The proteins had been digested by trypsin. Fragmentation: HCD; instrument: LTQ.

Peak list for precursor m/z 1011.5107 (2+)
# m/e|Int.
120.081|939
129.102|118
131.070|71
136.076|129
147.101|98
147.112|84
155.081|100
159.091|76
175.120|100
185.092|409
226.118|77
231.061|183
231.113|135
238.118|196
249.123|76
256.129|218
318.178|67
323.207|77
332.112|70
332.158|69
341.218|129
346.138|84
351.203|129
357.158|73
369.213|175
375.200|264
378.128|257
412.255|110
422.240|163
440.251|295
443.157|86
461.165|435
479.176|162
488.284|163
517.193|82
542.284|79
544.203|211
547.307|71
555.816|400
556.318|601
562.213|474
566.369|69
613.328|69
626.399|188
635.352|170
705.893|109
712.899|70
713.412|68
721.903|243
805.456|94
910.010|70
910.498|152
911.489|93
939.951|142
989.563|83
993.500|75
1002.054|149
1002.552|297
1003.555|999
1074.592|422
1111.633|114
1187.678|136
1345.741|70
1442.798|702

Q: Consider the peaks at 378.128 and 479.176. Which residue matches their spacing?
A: Delta = 101.048; match: threonine (T) (residue mass 101.048).

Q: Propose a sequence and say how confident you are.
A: {"DDFTTPGTLAPTGLFLGGNK": "confident"}

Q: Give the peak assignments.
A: 147.112 y1; 318.178 y3; 375.200 y4; 488.284 y5; 635.352 y6; 805.456 y8; 1003.555 y10; 1074.592 y11; 1187.678 y12; 1345.741 y14; 1442.798 y15; 721.903 y15²⁺; 231.061 b2; 378.128 b3; 479.176 b4; 129.102 y1-H2O; 712.899 y15-H2O²⁺; 461.165 b4-H2O; 562.213 b5-H2O; 155.081 internal PG; 231.113 internal FT-H2O; 238.118 internal TPG-H2O; 249.123 internal FT; 256.129 internal TPG; 369.213 internal PGTL; 440.251 internal PGTLA; 120.081 imm(F)

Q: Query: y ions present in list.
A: y1, y3, y4, y5, y6, y8, y10, y11, y12, y14 and y15.

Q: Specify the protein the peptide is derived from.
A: Profilin-3 (PRF3, Q9FE63), residues 89 to 108 (shared; other genes: 1).

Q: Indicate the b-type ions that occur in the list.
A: b2, b3 and b4.

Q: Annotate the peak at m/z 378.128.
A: m/z 378.128 = b3; the first 3 residues (DDF), charge 1+.